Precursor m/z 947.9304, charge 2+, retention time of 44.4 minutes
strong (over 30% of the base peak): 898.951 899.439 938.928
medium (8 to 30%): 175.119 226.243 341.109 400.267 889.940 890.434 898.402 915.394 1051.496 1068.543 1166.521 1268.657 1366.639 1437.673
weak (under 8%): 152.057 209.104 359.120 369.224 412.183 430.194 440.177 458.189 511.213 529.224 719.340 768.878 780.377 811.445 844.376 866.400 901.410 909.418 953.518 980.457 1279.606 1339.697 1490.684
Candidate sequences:
1. EGGDVASLDAAEAQT[+79.9663]PKR, 0.99
PTMs: phosphorylation on T15; Formula: C74H124N23O33P; Theoretical neutral mass: 1893.8470 Da; Error: -0.4 ppm; Share of listed intensity explained: 59%; Neutral mass: 1893.846 Da; Order not shown by the fragments: E1-D4, A13-T15, P16-K17
Peak annotations:
175.119: y1
341.109: b4-H2O
359.120: b4
400.267: y3
430.194: a5
440.177: b5-H2O
458.189: b5
511.213: b6-H2O
529.224: b6
719.340: y13++
768.878: y14++
780.377: y6
811.445: y7-H3PO4
844.376: b9
898.951: precursor-H3PO4++
909.418: y7
938.928: precursor-H2O++
953.518: y9-H3PO4
980.457: y8
1051.496: y9
1068.543: y10-H3PO4
1166.521: y10
1268.657: y12-H3PO4
1279.606: y11
1339.697: y13-H3PO4
1366.639: y12
1437.673: y13

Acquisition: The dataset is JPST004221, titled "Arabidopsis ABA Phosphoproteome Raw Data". Species: Arabidopsis thaliana. Cleavage enzyme: trypsin. Measured on Q Exactive (HCD).